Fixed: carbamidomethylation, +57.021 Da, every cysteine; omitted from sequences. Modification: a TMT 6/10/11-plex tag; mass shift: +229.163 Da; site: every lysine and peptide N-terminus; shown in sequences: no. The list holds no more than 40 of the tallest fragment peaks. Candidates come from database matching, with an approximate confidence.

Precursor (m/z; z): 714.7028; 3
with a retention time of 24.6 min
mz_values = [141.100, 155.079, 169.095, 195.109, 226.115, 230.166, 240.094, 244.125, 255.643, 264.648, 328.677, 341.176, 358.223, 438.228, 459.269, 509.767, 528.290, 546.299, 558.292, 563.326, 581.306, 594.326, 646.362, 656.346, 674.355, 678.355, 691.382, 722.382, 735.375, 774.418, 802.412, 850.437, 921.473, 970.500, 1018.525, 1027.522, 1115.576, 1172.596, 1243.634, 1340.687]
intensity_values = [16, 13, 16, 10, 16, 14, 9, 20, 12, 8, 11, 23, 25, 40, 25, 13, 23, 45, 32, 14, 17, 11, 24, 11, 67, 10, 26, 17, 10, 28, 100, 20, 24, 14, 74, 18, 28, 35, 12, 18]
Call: QTSQQPAGPPAQQRPPPQ [99%]
PTMs: only the fixed ones; Molecular formula: C89[13C]4H149N28[15N]O29; Calculated mass: 2141.1181 Da; From protein: Synapsin-1 (Syn1, O88935); Cleavage: one end was not made by the enzyme
Fragment ions: b5+ at 802.412, y9+ at 1018.525, b4+ at 674.355, b3+ at 546.299, y4+ at 438.228, y11+ at 1172.596, y10++ at 558.292, a5+ at 774.418, y10+ at 1115.576, b2+ at 459.269, b1+ at 358.223, y8+ at 921.473, a4+ at 646.362, y3+ at 341.176, b3-H2O+ at 528.290, y2+ at 244.125, y7+ at 850.437, y13+ at 1340.687, b8+ at 1027.522, PAQQR internal at 581.306, y6+ at 722.382, y2-H2O+ at 226.115, PA internal at 169.095, PA-CO internal at 141.100, intact tag at 230.166, b7+ at 970.500, GP internal at 155.079, y9++ at 509.767, y12+ at 1243.634, y5+ at 594.326, b4-H2O+ at 656.346, PPAQQR internal at 678.355, PP internal at 195.109

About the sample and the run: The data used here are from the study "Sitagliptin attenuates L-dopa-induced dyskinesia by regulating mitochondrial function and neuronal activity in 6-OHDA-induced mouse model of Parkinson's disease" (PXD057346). The biological material was derived from Mus musculus. Sample details: run type: fraction series; material: striatum; mixed conditions: vehicle + L-dopa and sitagliptin + L-dopa; fraction: fraction 01. Proteins were subjected to digestion with trypsin. Fragmentation by HCD; spectra measured on Orbitrap Exploris 240.